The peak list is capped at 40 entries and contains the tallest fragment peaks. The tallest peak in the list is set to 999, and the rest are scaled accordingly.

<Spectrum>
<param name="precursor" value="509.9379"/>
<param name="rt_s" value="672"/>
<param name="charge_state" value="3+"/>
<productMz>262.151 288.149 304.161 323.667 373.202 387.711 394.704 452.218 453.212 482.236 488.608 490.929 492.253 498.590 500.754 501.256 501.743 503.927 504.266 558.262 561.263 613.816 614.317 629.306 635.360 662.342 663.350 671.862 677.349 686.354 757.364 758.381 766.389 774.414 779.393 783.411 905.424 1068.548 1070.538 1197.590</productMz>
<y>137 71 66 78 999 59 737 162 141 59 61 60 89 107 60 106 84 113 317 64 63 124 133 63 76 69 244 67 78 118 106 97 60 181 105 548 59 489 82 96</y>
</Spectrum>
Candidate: GQVNRIDVADERR
Assignment confidence: very high
Mods: none
Formula: C61H106N24O22
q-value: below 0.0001
Protein match: Biotin/lipoic acid binding domain protein (MXAN_1110, Q1DDA3)
Neutral mass: 1526.792 Da
Explained peaks:
m/z 288.149: y_4^2
m/z 323.667: y_5^2
m/z 373.202: y_6^2
m/z 671.862: y_11^2
m/z 490.929: y_12^3
m/z 783.411: b_7
m/z 1068.548: b_10
m/z 1197.590: b_11
m/z 677.349: b_12^2
m/z 558.262: y_4-NH3
m/z 629.306: y_5-NH3
m/z 613.816: y_10-NH3^2
m/z 663.350: y_11-NH3^2
m/z 766.389: b_7-NH3
m/z 504.266: p-NH3^3
m/z 614.317: y_10-NH3^2 M+1

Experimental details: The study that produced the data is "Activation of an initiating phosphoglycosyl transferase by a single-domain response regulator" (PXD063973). Organism: Myxococcus xanthus DK 1622. The protease here was trypsin. Measured on Orbitrap Exploris 480 (HCD).